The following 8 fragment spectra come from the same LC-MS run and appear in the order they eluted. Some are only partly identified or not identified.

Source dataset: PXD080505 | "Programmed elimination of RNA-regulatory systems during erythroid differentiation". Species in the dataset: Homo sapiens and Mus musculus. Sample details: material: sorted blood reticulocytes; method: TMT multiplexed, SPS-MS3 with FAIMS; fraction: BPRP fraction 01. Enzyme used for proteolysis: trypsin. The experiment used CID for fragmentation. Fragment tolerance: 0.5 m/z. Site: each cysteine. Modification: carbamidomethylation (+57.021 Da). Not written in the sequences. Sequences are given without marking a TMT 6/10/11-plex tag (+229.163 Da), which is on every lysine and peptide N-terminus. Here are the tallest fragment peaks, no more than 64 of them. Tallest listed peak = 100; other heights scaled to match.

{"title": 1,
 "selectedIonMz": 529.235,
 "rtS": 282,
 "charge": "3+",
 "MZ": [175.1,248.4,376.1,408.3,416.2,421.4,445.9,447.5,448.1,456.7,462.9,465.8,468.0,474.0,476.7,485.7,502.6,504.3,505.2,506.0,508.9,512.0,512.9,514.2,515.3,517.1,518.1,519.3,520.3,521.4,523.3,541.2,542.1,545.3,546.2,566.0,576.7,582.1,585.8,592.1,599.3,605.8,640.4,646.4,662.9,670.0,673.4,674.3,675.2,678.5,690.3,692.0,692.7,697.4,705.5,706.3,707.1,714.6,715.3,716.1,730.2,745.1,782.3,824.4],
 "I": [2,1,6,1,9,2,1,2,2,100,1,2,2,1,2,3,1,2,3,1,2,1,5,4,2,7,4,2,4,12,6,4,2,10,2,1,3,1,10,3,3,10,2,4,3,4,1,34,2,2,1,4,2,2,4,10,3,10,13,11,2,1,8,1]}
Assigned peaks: 376.1 [y4], 505.2 [y5 +E], 456.7 [y9^2], 521.4 [y10^2 +E], 585.8 [y11^2 +E], 416.2 [b2 +GE], 545.3 [b3 +E], 674.3 [b4 +E], 541.2 [b8^2], 605.8 [b9^2 +E], 662.9 [b11^2 +GG], 706.3 [b12^2 +S], 546.2 [b3 M+1], 675.2 [b4 M+1]
Possible identities: {"GEEEAGQEEGGSR and a sodium ion in place of a proton (+21.982 Da), position not fixed by the fragments": 0.90}
Neutral mass: 1584.683 Da

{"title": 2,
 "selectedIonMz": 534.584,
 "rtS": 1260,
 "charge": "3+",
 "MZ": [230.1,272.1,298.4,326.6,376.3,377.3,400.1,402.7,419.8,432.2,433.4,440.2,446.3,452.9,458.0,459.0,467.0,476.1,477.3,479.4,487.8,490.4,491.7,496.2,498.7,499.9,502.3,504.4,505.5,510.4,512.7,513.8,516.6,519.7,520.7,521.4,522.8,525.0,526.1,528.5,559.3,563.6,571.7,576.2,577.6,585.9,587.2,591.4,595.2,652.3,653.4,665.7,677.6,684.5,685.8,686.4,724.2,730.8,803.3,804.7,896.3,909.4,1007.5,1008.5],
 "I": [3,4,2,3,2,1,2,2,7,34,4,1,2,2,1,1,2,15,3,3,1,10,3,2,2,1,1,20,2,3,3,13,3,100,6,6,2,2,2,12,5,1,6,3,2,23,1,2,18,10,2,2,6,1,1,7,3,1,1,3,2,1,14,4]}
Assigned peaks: 272.1 [y2 +PR], 432.2 [y3 +C], 595.2 [y4 +Y], 652.3 [y5 +G], 326.6 [y5^2], 400.1 [y6^2 +F], 521.4 [b2 +YQ], 476.1 [b6^2], 1007.5 [b7 +G], 504.4 [b7^2], 585.9 [b8^2 +Y], 665.7 [b9^2 +C], 528.5 [precursor-H2O^3], 433.4 [y3 M+1], 653.4 [y5 M+1], 1008.5 [b7 M+1]
Possible identities: {"YQQGD(-h2o)FGYCPR": 0.90}
Modifications: dehydration on D5
Calculated mass: 1600.7296 Da
Share of listed intensity explained: 42%
Neutral mass: 1600.730 Da

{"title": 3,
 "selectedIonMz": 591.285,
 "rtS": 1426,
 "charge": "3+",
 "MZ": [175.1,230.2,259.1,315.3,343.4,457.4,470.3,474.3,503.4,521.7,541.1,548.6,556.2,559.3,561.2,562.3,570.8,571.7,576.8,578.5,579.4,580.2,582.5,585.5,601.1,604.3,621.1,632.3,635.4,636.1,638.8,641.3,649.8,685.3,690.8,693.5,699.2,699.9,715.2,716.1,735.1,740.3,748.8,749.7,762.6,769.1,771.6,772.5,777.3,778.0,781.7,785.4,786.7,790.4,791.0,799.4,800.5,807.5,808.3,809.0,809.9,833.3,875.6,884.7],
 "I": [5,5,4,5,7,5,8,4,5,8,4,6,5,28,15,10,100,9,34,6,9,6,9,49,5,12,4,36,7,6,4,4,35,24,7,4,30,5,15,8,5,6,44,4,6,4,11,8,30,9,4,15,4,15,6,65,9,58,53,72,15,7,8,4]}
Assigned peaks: 175.1 [y1 +R], 635.4 [y11^2], 715.2 [y12^2 +C], 470.3 [b6^2], 649.8 [b9^2 +MNN], 699.2 [b10^2 +V], 748.8 [b11^2 +V], 799.4 [b12^2 +T], 259.1 [y2-NH3], 685.3 [y6-NH3], 807.5 [b5-H2O], 790.4 [b12-H2O^2], 315.3 [a1], 585.5 [precursor-H2O^3]
Possible identities: {"LCENGNMNNVVTR + a sodium ion in place of a proton (+21.982 Da) (site open)": 0.90}
Neutral mass: 1770.833 Da

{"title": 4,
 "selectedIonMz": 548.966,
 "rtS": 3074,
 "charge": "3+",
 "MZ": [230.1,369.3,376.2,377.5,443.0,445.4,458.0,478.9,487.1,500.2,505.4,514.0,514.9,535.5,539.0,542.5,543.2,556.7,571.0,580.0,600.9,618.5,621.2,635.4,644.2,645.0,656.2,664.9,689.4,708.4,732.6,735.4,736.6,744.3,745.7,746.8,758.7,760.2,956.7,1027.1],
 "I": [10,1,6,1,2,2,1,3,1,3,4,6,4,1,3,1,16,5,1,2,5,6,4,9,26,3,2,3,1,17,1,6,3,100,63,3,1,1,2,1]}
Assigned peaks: no ion series assigned
Possible identities: unassigned
Neutral mass: 1643.876 Da

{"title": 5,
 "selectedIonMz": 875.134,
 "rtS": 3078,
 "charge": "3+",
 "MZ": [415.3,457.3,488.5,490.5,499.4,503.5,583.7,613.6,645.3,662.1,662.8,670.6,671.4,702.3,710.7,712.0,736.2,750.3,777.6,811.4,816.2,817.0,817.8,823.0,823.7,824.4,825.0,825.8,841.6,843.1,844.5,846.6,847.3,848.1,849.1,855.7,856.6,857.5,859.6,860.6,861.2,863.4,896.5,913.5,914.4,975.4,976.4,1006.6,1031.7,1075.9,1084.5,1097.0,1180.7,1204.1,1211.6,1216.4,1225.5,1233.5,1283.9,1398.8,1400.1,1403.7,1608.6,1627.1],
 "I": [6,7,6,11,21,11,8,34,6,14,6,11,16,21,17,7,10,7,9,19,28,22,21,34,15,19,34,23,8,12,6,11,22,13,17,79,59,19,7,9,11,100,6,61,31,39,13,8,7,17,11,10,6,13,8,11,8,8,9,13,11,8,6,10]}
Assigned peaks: 975.4 [y7], 488.5 [y7^2], 613.6 [y9^2 +ID(na)], 855.7 [y14^2], 1084.5 [y18^2], 457.3 [b2 +AR], 1283.9 [b10], 1398.8 [b11 +D], 825.0 [b13^2 +ID(na)], 1097.0 [b16^2 +KGE], 415.3 [y4-NH3], 662.1 [y10-H2O^2], 896.5 [b6-NH3], 816.2 [b13-H2O^2], 1180.7 [b18-H2O^2], 1216.4 [b19-H2O^2], 913.5 [b6 or y15^2], 1225.5 [y9 or b19^2], 976.4 [y7 M+1]
Possible identities: {"ARPFPDGLAEDIDKGEVSAR, carrying a sodium ion in place of a proton (+21.982 Da) at an undetermined site": 0.40}
Neutral mass: 2622.380 Da

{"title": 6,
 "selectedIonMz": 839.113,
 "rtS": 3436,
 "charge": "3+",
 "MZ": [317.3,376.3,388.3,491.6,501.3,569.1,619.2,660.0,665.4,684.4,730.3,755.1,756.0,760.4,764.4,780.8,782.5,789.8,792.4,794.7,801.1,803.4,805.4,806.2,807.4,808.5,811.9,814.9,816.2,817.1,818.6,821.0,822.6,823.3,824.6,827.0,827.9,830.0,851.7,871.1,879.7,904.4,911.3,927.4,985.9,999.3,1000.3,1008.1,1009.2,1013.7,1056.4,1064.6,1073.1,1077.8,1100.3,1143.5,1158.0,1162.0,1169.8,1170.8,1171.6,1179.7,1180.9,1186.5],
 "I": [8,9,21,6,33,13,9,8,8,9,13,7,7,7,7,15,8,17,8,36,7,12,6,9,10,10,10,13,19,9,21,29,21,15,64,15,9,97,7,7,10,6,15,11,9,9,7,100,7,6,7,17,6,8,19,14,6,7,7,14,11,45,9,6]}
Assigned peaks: 569.1 [y5], 927.4 [y9], 911.3 [y17^2], 1008.1 [y19^2 +PP], 1100.3 [y21^2 +AL], 317.3 [b1 +S], 388.3 [b2 +A], 501.3 [b3 +L], 792.4 [b6 +PPP], 730.3 [b12^2], 794.7 [b13^2 +E], 1073.1 [b19^2], 871.1 [b15-H2O^2], 1013.7 [b18-H2O^2]
Possible identities: {"SALPPPSLQTSEELGSTPTPVR with a sodium ion in place of a proton (+21.982 Da) (unlocalised)": 0.40}
Neutral mass: 2514.317 Da

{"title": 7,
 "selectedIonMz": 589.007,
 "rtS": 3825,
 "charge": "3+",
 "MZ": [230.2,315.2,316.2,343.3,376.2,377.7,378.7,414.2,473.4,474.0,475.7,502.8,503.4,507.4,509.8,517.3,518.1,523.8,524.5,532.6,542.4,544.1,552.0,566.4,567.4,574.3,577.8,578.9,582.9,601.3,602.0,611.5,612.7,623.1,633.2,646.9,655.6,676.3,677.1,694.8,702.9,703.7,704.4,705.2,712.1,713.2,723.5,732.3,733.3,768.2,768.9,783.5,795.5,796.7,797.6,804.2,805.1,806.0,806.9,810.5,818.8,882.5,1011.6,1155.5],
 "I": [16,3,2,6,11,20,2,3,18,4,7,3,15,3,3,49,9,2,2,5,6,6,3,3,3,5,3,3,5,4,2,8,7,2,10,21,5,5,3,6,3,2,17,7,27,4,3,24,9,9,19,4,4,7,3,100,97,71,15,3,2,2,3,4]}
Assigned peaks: 376.2 [y1 +K], 473.4 [y2 +P], 601.3 [y4 +GA], 732.3 [y5 +M], 676.3 [y10^2], 712.1 [y11^2 +A], 343.3 [b1 +L], 414.2 [b2 +A], 542.4 [b3 +Q], 783.5 [b5 +LQ], 882.5 [b6 +V], 517.3 [b7^2 +E(na)], 646.9 [b10^2 +MGA], 315.2 [a1], 733.3 [y5 M+1]
Possible identities: {"LAQLQVEMGAPK with a sodium ion in place of a proton (+21.982 Da) (unlocalised)": 0.40}
Neutral mass: 1763.999 Da

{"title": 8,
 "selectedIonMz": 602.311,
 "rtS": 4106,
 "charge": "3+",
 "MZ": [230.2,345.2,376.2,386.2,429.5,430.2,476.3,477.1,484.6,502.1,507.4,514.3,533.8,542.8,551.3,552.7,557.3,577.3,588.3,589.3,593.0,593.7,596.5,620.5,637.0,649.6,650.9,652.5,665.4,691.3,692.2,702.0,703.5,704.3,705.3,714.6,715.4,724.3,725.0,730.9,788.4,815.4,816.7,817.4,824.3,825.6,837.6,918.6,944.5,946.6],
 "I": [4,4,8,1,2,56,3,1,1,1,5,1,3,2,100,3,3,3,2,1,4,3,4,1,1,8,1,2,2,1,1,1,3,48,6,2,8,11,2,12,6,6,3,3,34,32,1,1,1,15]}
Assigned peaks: 376.2 [y1 +K], 788.4 [y4 +NFE(na)], 430.2 [y5^2 +A], 551.3 [y7^2 +LE], 730.9 [y10^2 +MID], 345.2 [b1 +D], 476.3 [b2 +M], 704.3 [b4 +ID], 817.4 [b5 +L], 946.6 [b6 +E], 715.4 [b10^2], 557.3 [b8-H2O^2], 477.1 [b2 M+1], 705.3 [b4 M+1]
Possible identities: {"DMIDLEANFEK + a sodium ion in place of a proton (+21.982 Da) (site open)": 0.90}
Neutral mass: 1803.911 Da